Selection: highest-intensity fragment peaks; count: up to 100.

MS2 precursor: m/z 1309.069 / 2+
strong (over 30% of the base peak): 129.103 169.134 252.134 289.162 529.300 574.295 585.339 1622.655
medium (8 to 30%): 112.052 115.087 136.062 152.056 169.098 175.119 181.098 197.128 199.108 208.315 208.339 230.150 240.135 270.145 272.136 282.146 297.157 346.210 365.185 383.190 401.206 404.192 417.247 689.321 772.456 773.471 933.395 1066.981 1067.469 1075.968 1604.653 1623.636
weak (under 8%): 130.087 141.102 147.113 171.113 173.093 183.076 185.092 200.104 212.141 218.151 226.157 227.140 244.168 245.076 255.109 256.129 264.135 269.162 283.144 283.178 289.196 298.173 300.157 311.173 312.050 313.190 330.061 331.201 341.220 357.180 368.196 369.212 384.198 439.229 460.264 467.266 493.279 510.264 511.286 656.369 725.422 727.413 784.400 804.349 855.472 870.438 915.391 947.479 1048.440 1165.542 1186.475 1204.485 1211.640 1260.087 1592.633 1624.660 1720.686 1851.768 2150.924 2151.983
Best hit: ATPVPTTTKPASYS[Phospho]SDEDDGIDNR
Chance of being right: 0.35
Also possible: ATPVPTTTKPASYSS[Phospho]DEDDGIDNR [0.35]; ATPVPTTTKPAS[Phospho]YSSDEDDGIDNR [0.30]
Protein: Uncharacterized protein (NCU03083, Q7SDS7) | Neutral mass: 2616.123 Da
Fragment ions for the first candidate: 173.093 b2; 175.119 y1; 252.134 b3-H2O; 256.129 internal-PAS; 270.145 b3; 272.136 y2-NH3; 282.146 internal-PTT-H2O; 289.162 y2; 300.157 internal-PTT; 341.220 a4; 369.212 b4; 401.206 internal-PTTT; 404.192 y3; 529.300 internal-PTTTK; 574.295 y5; 689.321 y6; 804.349 y7; 933.395 y8; 1075.968 y20-H3PO4++; 1260.087 prec-H3PO4++; 1622.655 y15-H3PO4

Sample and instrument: The biological material was derived from Neurospora crassa. Sample conditions: strain: FGSC 2489; genotype: wild type; medium: Vogel's salts, pre-grown on 2% sucrose; treatment: D-glucose; dose: 2 mM; time: 2 minute; extract: IMAC phosphopeptide enrichment. Proteolysis was carried out with trypsin. Which instrument? Q Exactive.